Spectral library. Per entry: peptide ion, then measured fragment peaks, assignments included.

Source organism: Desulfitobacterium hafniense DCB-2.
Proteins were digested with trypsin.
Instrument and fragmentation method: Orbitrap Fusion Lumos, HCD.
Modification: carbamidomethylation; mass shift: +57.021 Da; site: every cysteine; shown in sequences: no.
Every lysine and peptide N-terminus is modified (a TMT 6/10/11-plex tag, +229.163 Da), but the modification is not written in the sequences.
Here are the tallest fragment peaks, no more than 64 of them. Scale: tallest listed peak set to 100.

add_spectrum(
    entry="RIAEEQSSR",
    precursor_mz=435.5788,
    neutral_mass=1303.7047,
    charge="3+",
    mass=[101.072, 102.056, 112.088, 115.087, 116.071, 158.093, 175.120, 178.250, 193.640, 201.088, 206.661, 227.672, 230.172, 236.185, 240.099, 241.083, 245.126, 247.198, 262.152, 271.704, 332.158, 336.226, 341.252, 344.252, 349.185, 350.224, 359.215, 369.247, 386.274, 400.747, 414.745, 423.258, 429.575, 429.908, 454.337, 457.235, 459.234, 460.217, 464.777, 477.244, 478.774, 482.332, 499.782, 508.293, 513.286, 522.291, 525.373, 553.369, 571.250, 573.800, 574.300, 588.276, 606.287, 654.416, 682.412, 699.308, 699.439, 717.319, 735.329, 788.358, 806.367, 811.455, 828.481, 919.451],
    rel=[18, 63, 24, 16, 21, 58, 95, 14, 48, 10, 73, 19, 50, 21, 17, 15, 28, 9, 34, 13, 16, 51, 13, 22, 76, 35, 9, 63, 10, 57, 62, 41, 18, 18, 44, 13, 20, 48, 41, 80, 53, 100, 9, 27, 19, 21, 11, 96, 13, 10, 31, 25, 65, 15, 61, 10, 11, 17, 35, 9, 37, 18, 22, 34],
    ann=["Q immonium", "E immonium", "R-NH3 immonium", "", "", "y1-NH3", "y1", "", "b1^2", "int. AE", "", "", "tag ion", "", "", "", "y2-NH3", "", "y2", "", "y3-NH3", "", "", "", "y3", "b4^2", "", "", "b1", "", "b5^2", "", "p-H2O^3", "p-H2O^3 isotope", "", "", "y4-H2O", "y4-NH3", "", "y4", "b6^2", "b2-NH3", "", "", "b7-H2O^2", "b7^2", "", "b3-NH3", "", "", "", "y5-H2O", "y5", "", "b4-NH3", "", "b4", "y6-H2O", "y6", "y7-H2O", "y7", "b5-NH3", "b5", "y8"]
)
Probability correct: 99%

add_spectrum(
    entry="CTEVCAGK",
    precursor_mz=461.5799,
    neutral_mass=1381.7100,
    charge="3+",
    mass=[102.055, 110.072, 116.017, 116.071, 120.081, 133.044, 136.076, 141.103, 158.093, 166.054, 169.098, 173.093, 173.150, 175.120, 176.160, 178.249, 178.256, 183.114, 187.054, 188.160, 191.619, 204.081, 230.171, 232.076, 232.132, 237.091, 256.141, 270.146, 273.214, 288.204, 301.645, 329.240, 331.220, 334.145, 362.208, 376.278, 382.230, 390.203, 407.755, 408.257, 432.268, 433.300, 445.263, 447.225, 458.283, 463.256, 473.241, 489.290, 491.251, 504.337, 548.274, 560.363, 576.268, 588.359, 592.299, 602.284, 620.294, 657.377, 664.368, 673.357, 691.368, 719.363, 788.385, 851.397],
    rel=[6, 9, 6, 3, 3, 30, 6, 5, 3, 18, 10, 3, 3, 10, 4, 4, 4, 5, 5, 2, 4, 11, 46, 2, 3, 12, 8, 4, 3, 3, 4, 3, 4, 8, 9, 29, 4, 26, 15, 24, 4, 78, 4, 7, 5, 10, 9, 29, 26, 57, 2, 15, 6, 21, 26, 3, 100, 4, 19, 4, 9, 22, 11, 3],
    ann=["E immonium", "", "", "", "", "C(cam) immonium", "", "", "", "", "", "", "", "", "", "", "", "", "", "", "", "int. CA-CO", "tag ion", "int. CA", "", "", "", "", "", "", "", "", "", "", "a1", "y1", "", "b1", "", "", "", "y2", "", "", "", "a2", "b2-H2O", "", "b2", "y3", "", "", "", "", "a3", "b3-H2O", "b3", "", "y4", "", "a4", "b4", "", ""]
)
Probability correct: 99%

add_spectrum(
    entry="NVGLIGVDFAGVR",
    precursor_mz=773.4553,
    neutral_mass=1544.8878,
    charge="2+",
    mass=[116.071, 120.081, 133.868, 135.572, 136.076, 145.569, 145.803, 146.160, 146.770, 149.085, 158.093, 175.120, 176.161, 178.250, 178.256, 188.161, 211.772, 226.204, 230.171, 272.126, 295.847, 314.184, 316.220, 327.642, 344.215, 362.170, 363.003, 375.646, 376.278, 385.222, 391.164, 393.235, 402.247, 415.290, 443.283, 456.212, 457.302, 500.306, 532.289, 549.317, 559.198, 585.396, 613.390, 616.592, 664.345, 726.474, 764.941, 783.498, 820.436, 882.565, 933.519, 997.594, 1046.607, 1103.626, 1202.698, 1244.720, 1272.727, 1316.738, 1355.747, 1387.770, 1388.775, 1390.785, 1420.852, 1458.206],
    rel=[11, 24, 6, 6, 8, 7, 6, 7, 6, 6, 23, 41, 11, 94, 57, 22, 7, 7, 98, 13, 8, 12, 18, 10, 64, 9, 8, 8, 26, 13, 13, 10, 17, 36, 15, 8, 8, 47, 8, 100, 8, 21, 68, 8, 9, 28, 14, 27, 29, 16, 13, 57, 14, 59, 33, 9, 10, 21, 9, 40, 56, 26, 17, 10],
    ann=["", "F immonium", "", "", "", "", "", "", "", "", "y1-NH3", "y1", "", "", "", "", "", "", "tag ion", "int. GVD", "", "y3-NH3", "a1", "", "b1", "", "", "", "", "y4-NH3", "int. DFAG", "", "y4", "a2", "b2", "", "", "b3", "y5-NH3", "y5", "", "a4", "b4", "", "y6", "b5", "p-NH3^2", "b6", "y8", "b7", "y9", "b8", "y10", "y11", "y12", "a11", "b11", "", "", "", "", "", "", ""]
)
Probability correct: 99%

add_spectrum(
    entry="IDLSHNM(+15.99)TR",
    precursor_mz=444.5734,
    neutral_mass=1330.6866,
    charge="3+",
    mass=[110.072, 116.072, 157.135, 158.094, 175.120, 179.094, 197.105, 198.089, 201.125, 207.089, 224.116, 225.100, 230.172, 252.111, 259.142, 276.169, 284.138, 297.146, 305.659, 315.262, 337.658, 340.170, 342.180, 343.257, 349.175, 359.207, 360.284, 375.232, 384.238, 386.300, 389.230, 398.235, 402.213, 423.205, 423.241, 423.575, 429.224, 432.747, 439.197, 441.260, 446.227, 455.257, 456.224, 457.282, 458.285, 473.251, 484.219, 522.226, 537.249, 543.375, 571.370, 593.284, 610.310, 614.413, 628.393, 630.408, 640.392, 658.403, 674.309, 679.332, 697.343, 761.342, 810.428, 925.455],
    rel=[62, 2, 1, 5, 18, 3, 3, 2, 2, 4, 2, 4, 13, 5, 9, 8, 4, 2, 12, 7, 4, 2, 2, 12, 2, 15, 2, 2, 6, 4, 3, 3, 5, 3, 3, 3, 1, 4, 3, 5, 2, 3, 10, 2, 100, 53, 4, 1, 10, 8, 31, 3, 16, 2, 3, 12, 17, 41, 2, 3, 8, 1, 2, 4],
    ann=["H immonium", "", "", "y1-NH3", "y1", "", "int. SH-CO", "", "int. LS", "int. SH-H2O", "int. HN-CO", "int. SH", "tag ion", "int. HN", "y2-NH3", "y2", "", "", "y5-CH4SO^2", "a1", "y5^2", "", "", "b1", "", "y3-CH4SO", "", "", "", "", "b5-H2O^2", "b5^2", "", "y3", "p-CH4SO^3", "p-CH4SO^3 isotope", "", "", "", "", "", "b6^2", "", "", "b2", "y4-CH4SO", "", "", "y4", "a3", "b3", "", "y5-CH4SO", "", "", "a4", "b4-H2O", "b4", "y5", "", "y6-CH4SO", "y6", "y7-CH4SO", "y8-CH4SO"]
)
Probability correct: 99%

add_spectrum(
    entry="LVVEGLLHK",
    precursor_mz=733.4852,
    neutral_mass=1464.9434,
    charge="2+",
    mass=[102.357, 110.072, 134.553, 135.053, 141.717, 143.105, 144.677, 145.300, 147.569, 156.999, 171.755, 178.251, 188.160, 196.966, 230.172, 274.219, 288.684, 315.262, 316.034, 343.257, 365.093, 376.278, 408.302, 442.326, 455.732, 481.532, 493.973, 513.339, 541.395, 626.424, 670.440, 679.222, 727.460, 796.528, 812.549, 832.146, 840.547, 925.569, 953.631, 1003.339, 1024.640, 1123.714, 1236.791, 1307.822, 1308.835, 1310.842],
    rel=[7, 12, 7, 7, 8, 7, 9, 8, 9, 8, 8, 100, 10, 11, 77, 9, 10, 16, 11, 64, 10, 46, 12, 64, 10, 9, 11, 51, 26, 21, 24, 11, 27, 16, 14, 14, 46, 24, 35, 11, 22, 20, 11, 21, 23, 22],
    ann=["", "H immonium", "", "", "", "", "", "", "", "", "", "", "", "", "tag ion", "", "", "a1", "", "b1", "", "y1", "", "b2", "", "", "", "y2", "b3", "y3", "b4", "", "b5", "y5", "a6", "", "b6", "y6", "b7", "", "y7", "y8", "", "", "", ""]
)
Probability correct: 99%

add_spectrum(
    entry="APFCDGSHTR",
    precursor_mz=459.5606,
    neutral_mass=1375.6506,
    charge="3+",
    mass=[110.072, 116.017, 120.082, 133.044, 138.067, 158.093, 175.120, 185.637, 198.112, 206.998, 207.118, 217.135, 225.100, 230.061, 230.172, 234.021, 239.115, 245.130, 246.100, 247.198, 250.634, 259.142, 259.172, 262.016, 264.111, 270.139, 273.214, 276.066, 276.168, 279.145, 282.121, 300.206, 301.209, 344.216, 345.200, 362.226, 378.191, 379.138, 383.170, 396.202, 397.149, 398.263, 413.228, 431.248, 500.261, 517.337, 522.245, 539.272, 540.256, 545.332, 557.282, 562.359, 614.354, 654.299, 655.285, 672.310, 677.368, 705.364, 754.425, 814.330, 815.319, 820.392, 832.341, 979.410],
    rel=[15, 4, 6, 24, 2, 3, 14, 3, 4, 2, 8, 4, 4, 2, 16, 2, 3, 2, 2, 3, 3, 2, 2, 3, 2, 2, 14, 2, 13, 4, 3, 2, 100, 4, 5, 5, 2, 2, 2, 4, 2, 15, 11, 4, 7, 20, 2, 4, 3, 31, 30, 2, 5, 4, 2, 21, 2, 2, 6, 4, 3, 3, 12, 3],
    ann=["H immonium", "", "F immonium", "C(cam) immonium", "", "y1-NH3", "y1", "", "y3-H2O^2", "", "y3^2", "int. PF-CO", "int. SH", "", "tag ion", "", "int. HT", "int. PF", "", "", "y4^2", "y2-NH3", "", "", "int. GSH-H2O", "y5-H2O^2", "a1", "int. CD", "y2", "y5^2", "int. GSH", "", "b1", "", "", "", "", "", "int. GSHT", "y3-NH3", "int. DGSH", "b2", "y3", "", "y4", "a3", "", "y5-H2O", "y5-NH3", "b3", "y5", "", "", "y6-H2O", "y6-NH3", "y6", "a4", "b4", "", "y7-H2O", "y7-NH3", "b5", "y7", "y8"]
)
Probability correct: 99%